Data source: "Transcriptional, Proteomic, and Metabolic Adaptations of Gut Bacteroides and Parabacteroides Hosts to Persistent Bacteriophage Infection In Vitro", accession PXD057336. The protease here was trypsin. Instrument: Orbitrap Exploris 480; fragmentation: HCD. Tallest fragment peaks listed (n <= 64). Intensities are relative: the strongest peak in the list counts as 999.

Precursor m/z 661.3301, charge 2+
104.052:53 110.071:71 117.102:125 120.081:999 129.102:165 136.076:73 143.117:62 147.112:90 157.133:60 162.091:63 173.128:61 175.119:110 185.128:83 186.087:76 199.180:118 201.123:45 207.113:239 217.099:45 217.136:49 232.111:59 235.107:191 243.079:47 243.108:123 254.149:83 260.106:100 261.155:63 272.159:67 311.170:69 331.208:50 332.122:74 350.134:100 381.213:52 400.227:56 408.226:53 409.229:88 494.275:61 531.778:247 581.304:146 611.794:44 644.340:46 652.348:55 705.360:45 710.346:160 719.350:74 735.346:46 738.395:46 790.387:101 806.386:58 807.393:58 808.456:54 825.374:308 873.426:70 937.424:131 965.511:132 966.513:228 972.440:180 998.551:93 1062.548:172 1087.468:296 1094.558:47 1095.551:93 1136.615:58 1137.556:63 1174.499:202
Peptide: IASIM(ox)AGEGMLGR
Reliability: 50%
Runners-up: IASIMAGEGM(ox)LGR - 40%
Organism: Bacteroides intestinalis
Neutral mass: 1320.646 Da
Ion assignments for the leading candidate: 937.424 y9; 175.119 y1; 790.387 y8; 254.149 b3-H2O; 185.128 b2; 719.350 y7; 873.426 y9-CH4SO; 272.159 b3; 157.133 a2; 104.052 immonium M
Apparently also in the isolation window: FSDFDESYGVR/2 at m/z 661.29, with 235.107 b2; 331.208 y3; 350.134 b3; 494.275 y4; 581.304 y5; 710.346 y6; 825.374 y7; 972.440 y8; 1087.468 y9; 1174.499 y10